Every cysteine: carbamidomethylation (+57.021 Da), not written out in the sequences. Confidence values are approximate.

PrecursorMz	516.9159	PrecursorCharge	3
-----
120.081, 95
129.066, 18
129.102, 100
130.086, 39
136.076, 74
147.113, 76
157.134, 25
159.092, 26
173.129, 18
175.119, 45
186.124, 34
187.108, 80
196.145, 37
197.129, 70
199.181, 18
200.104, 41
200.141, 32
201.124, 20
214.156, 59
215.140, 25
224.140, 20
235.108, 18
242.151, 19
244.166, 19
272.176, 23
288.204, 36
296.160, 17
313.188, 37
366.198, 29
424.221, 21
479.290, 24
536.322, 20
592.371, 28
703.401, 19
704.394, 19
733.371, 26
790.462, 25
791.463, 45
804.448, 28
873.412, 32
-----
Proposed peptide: DVNVTFPEEYHAK
Assignment confidence: about even, 60%
Measured neutral mass: 1547.726 Da
Ion assignments: 120.08 (imm. F), 129.10 (y1-H2O), 130.09 (y1-NH3), 136.08 (imm. Y), 147.11 (y1), 187.11 (a2), 200.14 (y2-H2O), 201.12 (y2-NH3), 313.19 (internal-VNV), 873.41 (y7)

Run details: For digestion, trypsin was used. Instrument: Q Exactive HF; fragmentation: HCD.